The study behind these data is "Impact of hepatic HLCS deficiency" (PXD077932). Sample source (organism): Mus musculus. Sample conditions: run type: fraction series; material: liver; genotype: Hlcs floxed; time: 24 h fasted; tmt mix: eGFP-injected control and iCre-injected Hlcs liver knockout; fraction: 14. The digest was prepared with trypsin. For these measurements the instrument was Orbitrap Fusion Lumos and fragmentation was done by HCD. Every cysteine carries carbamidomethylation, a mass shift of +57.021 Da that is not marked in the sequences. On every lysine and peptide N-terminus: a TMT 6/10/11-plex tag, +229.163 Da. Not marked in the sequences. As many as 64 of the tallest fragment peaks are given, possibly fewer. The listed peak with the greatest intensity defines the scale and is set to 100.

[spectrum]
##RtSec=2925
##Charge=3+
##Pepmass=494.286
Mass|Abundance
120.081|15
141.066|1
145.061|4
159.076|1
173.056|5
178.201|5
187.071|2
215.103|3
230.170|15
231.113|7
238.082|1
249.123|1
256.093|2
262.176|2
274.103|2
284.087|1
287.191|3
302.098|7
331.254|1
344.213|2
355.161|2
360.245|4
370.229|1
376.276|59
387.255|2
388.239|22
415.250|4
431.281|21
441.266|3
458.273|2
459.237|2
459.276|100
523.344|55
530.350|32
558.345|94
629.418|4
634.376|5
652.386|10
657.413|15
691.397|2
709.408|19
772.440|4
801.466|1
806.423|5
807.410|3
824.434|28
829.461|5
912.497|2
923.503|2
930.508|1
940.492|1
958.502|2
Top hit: GTAVVN[Deamidated]GEFK, secure, 99%
Modified residues: deamidation on N6
Explained intensity: 94%
Cleavages seen: 9 of 9
Measured neutral mass: 1479.836 Da
Residues the ladder does not order: none
Assignments:
m/z 376.276: y1+ +K
m/z 523.344: y2+ +F
m/z 262.176: y2++
m/z 652.386: y3+ +E
m/z 709.408: y4+ +G
m/z 824.434: y5+ +N[Deamidated]
m/z 923.503: y6+ +V
m/z 287.191: b1+ +G
m/z 388.239: b2+ +T
m/z 459.276: b3+ +A
m/z 558.345: b4+ +V
m/z 657.413: b5+ +V
m/z 772.440: b6+ +N[Deamidated]
m/z 829.461: b7+ +G
m/z 958.502: b8+ +E
m/z 634.376: y3-H2O+
m/z 691.397: y4-H2O+
m/z 806.423: y5-H2O+
m/z 807.410: y5-NH3+
m/z 370.229: b2-H2O+
m/z 441.266: b3-H2O+
m/z 940.492: b8-H2O+
m/z 360.245: a2+
m/z 431.281: a3+
m/z 530.350: a4+
m/z 629.418: a5+
m/z 801.466: a7+
m/z 930.508: a8+
m/z 145.061: int(N[Deamidated]G-CO)
m/z 159.076: int(GE-CO)
m/z 173.056: int(N[Deamidated]G)
m/z 187.071: int(GE)
m/z 215.103: int(VN[Deamidated])
m/z 284.087: int(N[Deamidated]GE-H2O)
m/z 302.098: int(N[Deamidated]GE)
m/z 120.081: immonium F
m/z 230.170: cleaved tag